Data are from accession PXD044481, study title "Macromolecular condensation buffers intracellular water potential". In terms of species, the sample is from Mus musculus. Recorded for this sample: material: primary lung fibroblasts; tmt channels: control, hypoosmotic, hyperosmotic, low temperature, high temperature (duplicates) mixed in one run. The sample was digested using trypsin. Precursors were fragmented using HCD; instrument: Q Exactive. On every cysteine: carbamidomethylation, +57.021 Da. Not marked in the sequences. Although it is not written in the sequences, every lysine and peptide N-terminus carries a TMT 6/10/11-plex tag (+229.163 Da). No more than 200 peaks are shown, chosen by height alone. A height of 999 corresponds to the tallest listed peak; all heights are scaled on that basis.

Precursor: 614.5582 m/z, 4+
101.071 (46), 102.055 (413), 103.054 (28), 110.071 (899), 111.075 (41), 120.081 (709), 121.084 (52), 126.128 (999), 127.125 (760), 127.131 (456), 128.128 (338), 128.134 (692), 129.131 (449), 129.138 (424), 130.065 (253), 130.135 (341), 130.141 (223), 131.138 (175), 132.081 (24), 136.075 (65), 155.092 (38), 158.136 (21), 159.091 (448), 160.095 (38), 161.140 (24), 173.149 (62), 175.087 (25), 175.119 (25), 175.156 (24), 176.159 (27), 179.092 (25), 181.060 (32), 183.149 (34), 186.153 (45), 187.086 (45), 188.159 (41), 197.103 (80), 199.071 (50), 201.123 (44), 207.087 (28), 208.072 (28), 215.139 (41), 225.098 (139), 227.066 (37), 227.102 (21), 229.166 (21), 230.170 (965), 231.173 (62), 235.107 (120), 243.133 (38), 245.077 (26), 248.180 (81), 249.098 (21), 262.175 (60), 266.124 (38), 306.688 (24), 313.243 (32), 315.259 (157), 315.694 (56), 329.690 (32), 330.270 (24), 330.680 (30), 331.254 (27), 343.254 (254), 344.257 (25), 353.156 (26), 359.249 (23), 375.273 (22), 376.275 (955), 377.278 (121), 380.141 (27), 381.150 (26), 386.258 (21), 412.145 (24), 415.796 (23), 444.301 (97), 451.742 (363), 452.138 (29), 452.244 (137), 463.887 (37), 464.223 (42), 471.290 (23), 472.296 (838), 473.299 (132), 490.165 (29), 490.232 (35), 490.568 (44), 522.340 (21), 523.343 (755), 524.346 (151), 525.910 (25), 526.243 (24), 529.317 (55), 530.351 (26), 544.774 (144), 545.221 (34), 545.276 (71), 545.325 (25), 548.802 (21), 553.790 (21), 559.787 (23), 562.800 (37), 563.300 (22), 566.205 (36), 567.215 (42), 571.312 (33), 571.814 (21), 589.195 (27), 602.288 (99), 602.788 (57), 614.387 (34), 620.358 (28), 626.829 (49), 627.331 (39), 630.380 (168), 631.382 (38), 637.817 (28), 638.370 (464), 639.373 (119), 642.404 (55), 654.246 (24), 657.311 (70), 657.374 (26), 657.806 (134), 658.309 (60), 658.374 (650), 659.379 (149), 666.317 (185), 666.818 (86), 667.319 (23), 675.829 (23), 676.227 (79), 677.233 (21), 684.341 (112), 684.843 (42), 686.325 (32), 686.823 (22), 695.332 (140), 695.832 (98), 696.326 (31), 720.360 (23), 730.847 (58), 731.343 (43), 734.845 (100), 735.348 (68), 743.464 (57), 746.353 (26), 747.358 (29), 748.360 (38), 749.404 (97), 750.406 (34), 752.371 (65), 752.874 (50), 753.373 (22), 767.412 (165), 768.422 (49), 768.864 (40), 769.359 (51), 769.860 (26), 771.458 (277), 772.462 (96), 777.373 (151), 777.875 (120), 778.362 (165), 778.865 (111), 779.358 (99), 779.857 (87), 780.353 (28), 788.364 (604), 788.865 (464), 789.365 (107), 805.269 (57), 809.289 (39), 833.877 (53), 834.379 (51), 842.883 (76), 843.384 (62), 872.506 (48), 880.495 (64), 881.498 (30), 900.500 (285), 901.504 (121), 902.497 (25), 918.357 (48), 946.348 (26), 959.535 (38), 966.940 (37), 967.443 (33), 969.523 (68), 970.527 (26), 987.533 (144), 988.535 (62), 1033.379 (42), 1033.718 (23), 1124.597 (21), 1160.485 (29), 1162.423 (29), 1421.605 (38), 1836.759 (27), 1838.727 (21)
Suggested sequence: IEWLESHQDADIEDFK and a sodium ion in place of a proton (+21.982 Da), position not fixed by the fragments - fairly confident
Organism: Mus musculus
Fragment ions: 126.13 tag reporter, 230.17 tag ion, 376.28 y1, 110.07 H immonium, 472.30 b2, 127.13 tag reporter, 523.34 y2, 120.08 F immonium, 128.13 tag reporter, 658.37 b3, 788.36 b11^2+, 638.37 y3, 788.87 b11^2+ 13C, 127.13 tag reporter, 129.13 tag reporter, 159.09 W immonium, 129.14 tag reporter, 102.06 E immonium, 130.14 tag reporter, 128.13 tag reporter, 900.50 b5, 771.46 b4, 343.25 b1, 130.14 tag reporter, 666.32 y9^2+, 131.14 tag reporter, 630.38 a3, 778.36 y11^2+, 767.41 y4, 315.26 a1, 524.35 y2 13C, 659.38 b3 13C, 987.53 b6, 544.77 y7^2+, 225.10 SH internal, 657.81 y9-NH3^2+, 473.30 b2 13C, 377.28 y1 13C, 901.50 b5 13C, 639.37 y3 13C, 684.34 b9^2+, 778.87 y11^2+ 13C, 789.37 b11^2+ 13C2, 734.85 y10^2+, 602.29 y8^2+, 749.40 y4-H2O, 444.30 a2, 772.46 b4 13C, 666.82 y9^2+ 13C, 197.10 SH-CO internal, 842.88 y12^2+, 545.28 y7^2+ 13C, 657.31 y9-H2O^2+, 735.35 y10^2+ 13C, 969.52 b6-H2O, 880.50 y5, 843.38 y12^2+ 13C, 231.17 tag ion 13C, 988.54 b6 13C, 658.31 y9-NH3^2+ 13C, 262.18 y2^2+, 602.79 y8^2+ 13C, 743.46 a4, 833.88 y12-H2O^2+, 121.08 F immonium 13C, 834.38 y12-H2O^2+ 13C, 769.36 y11-H2O^2+, 626.83 b8^2+, 768.42 y4 13C, 872.51 a5, 101.07 Q immonium, 490.57 y10^3+ 13C, 684.84 b9^2+ 13C, 215.14 LE-CO internal, 111.08 H immonium 13C, 627.33 b8^2+ 13C, 631.38 a3 13C, 160.10 W immonium 13C, 266.12 HQ internal, 243.13 LE internal, 959.54 a6, 227.07 ED-H2O internal, 966.94 b14^2+, 562.80 b7^2+, 490.23 y10^3+, 750.41 y4-H2O 13C, 967.44 b14^2+ 13C, 881.50 y5 13C, 452.14 QDAD[Cation:Na] internal, 207.09 SH-H2O internal, 620.36 y3-H2O, 380.14 D[Cation:Na]IE internal, 769.86 y11-H2O^2+ 13C, 970.53 b6-H2O 13C, 353.16 SHQ internal, 381.15 HQD internal, 245.08 ED internal, 344.26 b1 13C, 667.32 y9^2+ 13C2, 675.83 b9-NH3^2+, 359.25 y1-NH3, 563.30 b7^2+ 13C, 553.79 b7-H2O^2+, 1124.60 b7